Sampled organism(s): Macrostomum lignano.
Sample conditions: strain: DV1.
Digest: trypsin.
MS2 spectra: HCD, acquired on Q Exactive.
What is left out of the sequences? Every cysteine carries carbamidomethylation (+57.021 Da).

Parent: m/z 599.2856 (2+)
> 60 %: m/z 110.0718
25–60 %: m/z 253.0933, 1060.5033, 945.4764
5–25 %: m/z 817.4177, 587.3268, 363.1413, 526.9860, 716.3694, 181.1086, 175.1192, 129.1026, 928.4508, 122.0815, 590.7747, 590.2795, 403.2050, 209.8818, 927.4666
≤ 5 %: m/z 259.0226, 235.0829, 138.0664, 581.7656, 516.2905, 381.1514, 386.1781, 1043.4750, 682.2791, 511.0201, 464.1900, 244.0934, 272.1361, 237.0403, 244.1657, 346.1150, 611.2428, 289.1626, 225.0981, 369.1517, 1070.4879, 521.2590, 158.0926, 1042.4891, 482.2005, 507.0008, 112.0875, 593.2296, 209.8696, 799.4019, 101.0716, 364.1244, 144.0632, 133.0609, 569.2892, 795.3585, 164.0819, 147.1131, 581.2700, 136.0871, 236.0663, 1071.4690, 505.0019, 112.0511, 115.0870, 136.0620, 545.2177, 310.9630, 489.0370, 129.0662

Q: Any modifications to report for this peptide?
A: No.

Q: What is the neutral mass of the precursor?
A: Result 1196.557 Da; calc: (m/z − 1.00728) × 2.

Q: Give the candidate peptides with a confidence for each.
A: HDQTEAINNR, 99%

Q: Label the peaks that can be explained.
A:
101.0716: Imm-Q
110.0718: Imm-H
112.0875: Imm-R-NH3
158.0926: y1-NH3
175.1192: y1
225.0981: a2
235.0829: b2-H2O
244.0934: int. DQ
253.0933: b2
272.1361: y2-NH3
289.1626: y2
363.1413: b3-H2O
364.1244: b3-NH3
381.1514: b3
386.1781: y3-NH3
403.2050: y3
464.1900: b4-H2O
482.2005: b4
516.2905: y4
587.3268: y5
590.2795: precursor-H2O^2
590.7747: precursor-NH3^2
593.2296: b5-H2O
611.2428: b5
682.2791: b6
716.3694: y6
795.3585: b7
799.4019: y7-H2O
817.4177: y7
927.4666: y8-H2O
928.4508: y8-NH3
945.4764: y8
1042.4891: y9-H2O
1043.4750: y9-NH3
1060.5033: y9

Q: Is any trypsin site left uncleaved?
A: There are none.